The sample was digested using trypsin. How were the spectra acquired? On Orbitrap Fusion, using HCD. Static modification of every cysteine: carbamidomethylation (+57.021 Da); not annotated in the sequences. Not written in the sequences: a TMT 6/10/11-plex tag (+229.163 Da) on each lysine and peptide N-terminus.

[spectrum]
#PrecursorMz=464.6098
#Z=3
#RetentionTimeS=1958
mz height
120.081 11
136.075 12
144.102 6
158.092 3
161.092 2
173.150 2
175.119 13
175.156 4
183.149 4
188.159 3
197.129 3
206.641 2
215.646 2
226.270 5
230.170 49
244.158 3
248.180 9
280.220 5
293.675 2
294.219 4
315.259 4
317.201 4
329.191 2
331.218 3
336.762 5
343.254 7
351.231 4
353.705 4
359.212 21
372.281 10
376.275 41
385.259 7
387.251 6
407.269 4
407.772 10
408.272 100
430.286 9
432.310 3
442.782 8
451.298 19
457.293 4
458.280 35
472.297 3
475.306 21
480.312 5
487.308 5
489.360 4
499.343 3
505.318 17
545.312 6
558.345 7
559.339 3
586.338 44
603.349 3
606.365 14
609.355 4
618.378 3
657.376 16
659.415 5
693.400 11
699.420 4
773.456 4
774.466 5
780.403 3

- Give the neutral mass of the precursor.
  Take the m/z, subtract 1.00728, multiply what remains by 3, and you get 1390.808 Da.

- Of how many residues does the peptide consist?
  8 residues.

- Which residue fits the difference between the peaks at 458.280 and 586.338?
  It works out to 128.058, which fits glutamine (Q) (residue mass 128.059).

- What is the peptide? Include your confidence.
  EVQISTEK
Certainty: confident, 99%
Not ruled out: -

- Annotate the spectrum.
  376.275: y1+ +K | 505.318: y2+ +E | 606.365: y3+ +T | 693.400: y4+ +S | 359.212: b1+ +E | 458.280: b2+ +V | 586.338: b3+ +Q | 699.420: b4+ +I | 487.308: y2-H2O+ | 244.158: y2-H2O++ | 331.218: a1+ | 430.286: a2+ | 558.345: a3+ | 230.170: whole tag